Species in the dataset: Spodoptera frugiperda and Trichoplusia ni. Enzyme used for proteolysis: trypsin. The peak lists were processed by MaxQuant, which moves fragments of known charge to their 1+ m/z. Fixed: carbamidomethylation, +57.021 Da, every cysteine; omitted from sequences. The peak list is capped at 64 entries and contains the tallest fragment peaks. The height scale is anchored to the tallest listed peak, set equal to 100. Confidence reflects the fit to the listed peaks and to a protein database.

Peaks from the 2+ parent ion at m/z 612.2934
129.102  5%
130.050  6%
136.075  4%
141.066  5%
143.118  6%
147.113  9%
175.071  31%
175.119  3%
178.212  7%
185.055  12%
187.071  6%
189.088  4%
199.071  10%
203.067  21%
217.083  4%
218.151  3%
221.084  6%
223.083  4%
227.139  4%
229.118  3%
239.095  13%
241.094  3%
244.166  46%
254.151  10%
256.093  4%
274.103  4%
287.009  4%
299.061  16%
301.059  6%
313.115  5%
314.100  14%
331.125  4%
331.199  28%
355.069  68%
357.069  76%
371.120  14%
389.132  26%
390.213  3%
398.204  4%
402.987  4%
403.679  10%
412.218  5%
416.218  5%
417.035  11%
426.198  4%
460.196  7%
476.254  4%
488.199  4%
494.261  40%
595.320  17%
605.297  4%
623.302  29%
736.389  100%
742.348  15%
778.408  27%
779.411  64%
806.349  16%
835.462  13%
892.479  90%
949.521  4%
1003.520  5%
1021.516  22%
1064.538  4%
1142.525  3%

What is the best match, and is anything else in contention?
DSEGVLEYSPK
Confidence in the match: near certain, 99%
Could also be: none found

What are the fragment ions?
y1 = 147.113, y2 = 244.166, y3 = 331.199, y4 = 494.261, y5 = 623.302, y6 = 736.389, y7 = 835.462, y8 = 892.479, y9 = 1021.516, b2 = 203.067, b4 = 389.132, b5 = 488.199, y1-18 = 129.102, y2-17 = 227.139, y4-18 = 476.254, y5-18 = 605.297, y9-18 = 1003.520, b2-18 = 185.055, b3-18 = 314.100, b4-18 = 371.120, a2 = 175.071, int EG = 187.071, int SE-28 = 189.088, int SE-18 = 199.071, int SE = 217.083, int SEG-18 = 256.093, int SEG = 274.103, immonium Y = 136.075

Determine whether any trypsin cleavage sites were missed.
No site was missed.